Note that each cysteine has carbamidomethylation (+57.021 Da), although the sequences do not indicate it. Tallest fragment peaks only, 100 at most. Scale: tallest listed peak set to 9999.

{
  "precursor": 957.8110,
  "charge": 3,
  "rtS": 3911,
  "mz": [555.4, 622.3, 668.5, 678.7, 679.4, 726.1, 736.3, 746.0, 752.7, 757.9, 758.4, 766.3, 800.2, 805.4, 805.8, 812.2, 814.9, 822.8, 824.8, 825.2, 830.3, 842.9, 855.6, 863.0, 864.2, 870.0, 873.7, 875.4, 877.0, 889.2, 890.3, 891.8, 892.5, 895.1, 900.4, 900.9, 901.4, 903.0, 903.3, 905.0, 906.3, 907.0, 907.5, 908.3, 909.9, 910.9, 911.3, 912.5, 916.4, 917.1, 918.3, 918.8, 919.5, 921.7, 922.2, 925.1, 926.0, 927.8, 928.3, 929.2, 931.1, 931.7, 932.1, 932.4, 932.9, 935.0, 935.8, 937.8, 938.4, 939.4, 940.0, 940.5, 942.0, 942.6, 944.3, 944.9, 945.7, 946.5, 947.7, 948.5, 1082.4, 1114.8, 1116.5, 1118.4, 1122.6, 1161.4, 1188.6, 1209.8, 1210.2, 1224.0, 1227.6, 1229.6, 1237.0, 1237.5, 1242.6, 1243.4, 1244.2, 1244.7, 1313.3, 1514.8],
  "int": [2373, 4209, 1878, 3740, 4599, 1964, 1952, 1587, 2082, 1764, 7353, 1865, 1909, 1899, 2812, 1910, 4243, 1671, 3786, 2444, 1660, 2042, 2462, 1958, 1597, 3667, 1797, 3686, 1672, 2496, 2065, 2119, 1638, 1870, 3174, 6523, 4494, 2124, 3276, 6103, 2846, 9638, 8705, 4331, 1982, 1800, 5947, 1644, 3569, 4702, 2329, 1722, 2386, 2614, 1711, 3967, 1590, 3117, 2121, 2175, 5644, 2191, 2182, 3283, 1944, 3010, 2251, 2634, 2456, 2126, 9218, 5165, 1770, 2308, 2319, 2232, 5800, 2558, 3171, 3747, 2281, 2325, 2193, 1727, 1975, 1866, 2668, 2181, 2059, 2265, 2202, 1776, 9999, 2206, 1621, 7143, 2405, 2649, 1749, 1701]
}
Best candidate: GLDIPHVAHVVN[Deamidated]FDLPNDIDDYVHR
Chance of being right: 0.25
Runners-up: GLDIPHVAHVVNFDLPNDIDDYVHR at M+1 (confidence 0.10)
Observed mass: 2870.411 Da
Peak labels for the leading candidate: y10 at 1243.4, y10^2 at 622.3, y11^2 at 678.7, y12^2 at 736.3, y15^2 at 917.1, y20^2 at 1188.6, y21^2 at 1237.0, b9 at 940.5, b14^2 at 758.4, b15^2 at 814.9

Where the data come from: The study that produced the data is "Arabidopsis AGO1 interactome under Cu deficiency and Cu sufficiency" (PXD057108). The sample analysed here came from Arabidopsis thaliana. The study searches for proteins interacting with ARGONAUTE 1 (AGO1) in Arabidopsis seedlings grown under copper deficiency or copper sufficiency. Twin-Strep-tagged AGO1 complexes from independent transgenic lines were affinity purified and identified by tandem MS, with a TST-GFP line as a control for nonspecific binding. Seedlings grown 12 days on Cu-sufficient or Cu-deficient plates; TST-AGO1 complexes purified on Strep-Tactin XT; short SDS-PAGE, in-gel trypsin digestion, C18 desalting; nanoLC C18 60 min gradient, Orbitrap Fusion positive DDA Top50 with CID ion-trap MS/MS. Experimental condition: strain: Col-0; material: seedlings; time: 12 days growth; extract: Strep-Tactin affinity purification of TST-AGO1 complexes. Digestion protease: trypsin. Tandem mass spectra were obtained on Orbitrap Fusion by means of CID fragmentation. Low-resolution MS/MS; allow 0.5 m/z on fragment masses.